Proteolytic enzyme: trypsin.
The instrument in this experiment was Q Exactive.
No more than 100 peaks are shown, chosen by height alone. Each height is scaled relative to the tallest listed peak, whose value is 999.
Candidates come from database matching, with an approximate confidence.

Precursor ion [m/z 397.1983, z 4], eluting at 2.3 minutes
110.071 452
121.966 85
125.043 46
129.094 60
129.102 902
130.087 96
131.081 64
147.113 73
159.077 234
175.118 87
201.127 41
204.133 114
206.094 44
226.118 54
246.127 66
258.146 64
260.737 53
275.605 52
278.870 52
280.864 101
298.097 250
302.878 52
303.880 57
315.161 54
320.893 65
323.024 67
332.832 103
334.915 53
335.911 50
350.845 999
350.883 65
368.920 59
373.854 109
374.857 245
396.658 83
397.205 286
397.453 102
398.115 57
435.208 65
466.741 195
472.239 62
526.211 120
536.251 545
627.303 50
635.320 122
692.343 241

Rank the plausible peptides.
HC[Carbamidomethyl]IDKSQERVEGK (prob. 99%)

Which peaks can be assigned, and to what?
147.113,y_1+ +K
204.133,y_2+ +G
466.741,y_8++
298.097,b_2+ +HC[Carbamidomethyl]
206.094,b_3++ +I
526.211,b_4+ +D
435.208,b_7++ +KSQ
627.303,b_10++ +ERV
129.102,y_1-H2O+
130.087,y_1-NH3+
315.161,y_3-H2O+
110.071,imm H

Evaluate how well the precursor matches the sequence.
The deviation from the calculated m/z of 397.1992 is -2.4 ppm.

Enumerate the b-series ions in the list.
b2, b3, b4, b7 and b10.